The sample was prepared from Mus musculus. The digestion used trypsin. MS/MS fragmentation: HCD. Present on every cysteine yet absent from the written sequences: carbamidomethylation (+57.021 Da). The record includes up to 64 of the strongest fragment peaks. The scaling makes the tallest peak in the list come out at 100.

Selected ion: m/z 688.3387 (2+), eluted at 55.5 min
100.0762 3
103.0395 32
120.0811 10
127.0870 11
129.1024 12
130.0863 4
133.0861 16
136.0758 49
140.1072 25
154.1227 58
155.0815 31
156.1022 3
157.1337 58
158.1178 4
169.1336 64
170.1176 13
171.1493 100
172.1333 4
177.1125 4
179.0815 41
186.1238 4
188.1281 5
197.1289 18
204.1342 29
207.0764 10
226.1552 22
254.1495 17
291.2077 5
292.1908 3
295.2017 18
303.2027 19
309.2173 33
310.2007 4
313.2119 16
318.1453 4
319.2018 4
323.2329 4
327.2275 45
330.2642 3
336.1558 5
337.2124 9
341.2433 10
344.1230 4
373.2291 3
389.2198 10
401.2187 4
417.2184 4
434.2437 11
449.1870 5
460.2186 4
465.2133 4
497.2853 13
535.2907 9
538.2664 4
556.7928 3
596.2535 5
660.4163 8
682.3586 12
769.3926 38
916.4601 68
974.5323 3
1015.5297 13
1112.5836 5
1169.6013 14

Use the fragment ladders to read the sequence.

The precursor at m/z 688.3387 with charge 2+ has a neutral mass of 1374.663 Da.

y-ion series, C-terminus onward, starting at 19.018 (water plus a proton):
y2 204.1342: +185.1164 = perhaps G + K (order unknown)
y3 303.2027: +99.0685 = V
y4 434.2437: +131.0410 = M
y5 535.2907: +101.0470 = T
y6 682.3586: +147.0679 = F
y7 769.3926: +87.0340 = S
y8 916.4601: +147.0675 = F
y9 1015.5297: +99.0696 = V
y10 1112.5836: +97.0539 = P
y11 1169.6013: +57.0177 = G
Intact peptide (MH+) less the final y ion: 206.07 = Y with the terminal +43.01

b ladder, read from the N-terminal end, beginning with a proton (1.007):
b1 207.0764: +206.0691 = Y with the terminal +43.01
b? 460.2186: +253.1422 = perhaps P + R (order unknown)

That gives [Carbamyl]-YGPVFSFTMV[185.1164]; these steps do not settle the rest.

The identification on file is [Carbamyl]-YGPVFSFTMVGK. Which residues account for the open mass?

GK weighs 185.116, for the gap of 185.1164.
The peptide's calculated mass is 1374.664 Da.

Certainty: very likely
Assignments:
| m/z | ion |
|---|---|
| 204.13 | y2 |
| 303.20 | y3 |
| 434.24 | y4 |
| 535.29 | y5 |
| 682.36 | y6 |
| 769.39 | y7 |
| 916.46 | y8 |
| 1015.53 | y9 |
| 1112.58 | y10 |
| 556.79 | y10²⁺ |
| 1169.60 | y11 |
| 207.08 | b1 |
| 460.22 | b4 |
| 129.10 | y1-H2O |
| 130.09 | y1-NH3 |
| 186.12 | y2-H2O |
| 417.22 | y4-NH3 |
| 179.08 | a1 |
| 254.15 | int. GPV |
| 318.15 | int. SFT-H2O |
| 336.16 | int. SFT |
| 401.22 | int. GPVF |
| 120.08 | Imm-F |
| 136.08 | Imm-Y |